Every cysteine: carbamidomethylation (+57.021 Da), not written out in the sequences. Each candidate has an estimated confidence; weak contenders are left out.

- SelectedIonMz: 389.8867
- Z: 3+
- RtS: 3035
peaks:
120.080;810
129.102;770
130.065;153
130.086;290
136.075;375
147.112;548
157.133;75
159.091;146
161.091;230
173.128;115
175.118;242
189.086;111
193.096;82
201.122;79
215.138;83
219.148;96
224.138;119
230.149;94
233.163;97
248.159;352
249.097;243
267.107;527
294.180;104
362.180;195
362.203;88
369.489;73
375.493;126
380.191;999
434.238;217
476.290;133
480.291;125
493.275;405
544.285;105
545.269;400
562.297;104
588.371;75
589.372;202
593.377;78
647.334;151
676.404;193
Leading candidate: EHIIIQWTK (firm, 99%)
Molecular formula: C55H86N14O14
Protein: Titin (Ttn, A2ASS6)
Location: 31043-31051
Protein's organism: Mus musculus
Precursor neutral mass: 1166.638 Da
Stretches of unproven order: E1-H2
Peak assignments:
- y1-H2O, 129.102
- y1-NH3, 130.086
- y1, 147.112
- immonium W, 159.091
- y2-H2O, 230.149
- y2, 248.159
- b2-H2O, 249.097
- b2, 267.107
- b3-H2O, 362.180
- b3, 380.191
- y3, 434.238
- b4, 493.275
- y4-H2O, 544.285
- y4-NH3, 545.269
- y4, 562.297

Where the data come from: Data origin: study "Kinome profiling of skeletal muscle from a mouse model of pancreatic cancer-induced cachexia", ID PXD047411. The sample was prepared from Mus musculus. Experimental condition: strain: C57BL/6J; material: quadriceps muscle; extract: multiplexed kinase inhibitor bead enrichment. The digestion used trypsin. The mass spectrometer used was Q Exactive HF, with HCD as the fragmentation method.